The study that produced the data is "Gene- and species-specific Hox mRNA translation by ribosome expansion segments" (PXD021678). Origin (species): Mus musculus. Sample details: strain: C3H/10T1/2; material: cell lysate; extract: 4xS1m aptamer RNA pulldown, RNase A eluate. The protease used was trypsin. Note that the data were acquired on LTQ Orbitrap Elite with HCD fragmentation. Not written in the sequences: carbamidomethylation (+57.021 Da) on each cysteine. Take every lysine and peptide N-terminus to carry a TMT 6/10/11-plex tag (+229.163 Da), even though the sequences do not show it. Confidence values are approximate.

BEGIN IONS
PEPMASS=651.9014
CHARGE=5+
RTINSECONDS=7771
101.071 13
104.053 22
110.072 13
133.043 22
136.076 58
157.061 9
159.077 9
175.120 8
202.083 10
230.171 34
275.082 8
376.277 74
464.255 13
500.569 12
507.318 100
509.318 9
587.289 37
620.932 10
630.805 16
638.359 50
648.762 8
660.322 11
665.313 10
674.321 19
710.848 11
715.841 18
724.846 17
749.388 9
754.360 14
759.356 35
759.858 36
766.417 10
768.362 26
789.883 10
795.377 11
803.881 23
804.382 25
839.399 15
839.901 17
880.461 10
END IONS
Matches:
* FERQHMDSSTSAASSSNYCNQMMK (prob. 0.99)
Monoisotopic mass: 3254.4619 Da
Error: +2.7 ppm
Explained intensity: 87%
Bonds covered: 13 of 23
Taxon: Bos taurus
Measured neutral mass: 3254.471 Da
Residues the ladder does not order: F1-H5, M6-D7, S14-C19
Peak identities: 507.318 y2+, 376.277 y1+, 136.076 Y immonium, 638.359 y3+, 587.289 b7++, 759.858 b11-H2O++ iso1, 759.356 b11-H2O++, 230.171 whole tag, 768.362 b11++, 804.382 b12++ iso1, 803.881 b12++, 133.043 C(cam) immonium, 104.053 M immonium, 674.321 b9++, 715.841 b10-H2O++, 724.846 b10++, 839.901 b13++ iso1, 630.805 b8++, 839.399 b13++, 110.072 H immonium, 464.255 b5++, 101.071 Q immonium, 665.313 b9-H2O++, 766.417 y4+, 880.461 y5+, 202.083 int. SN, 159.077 int. SA, 749.388 y4-NH3+, 275.082 int. CN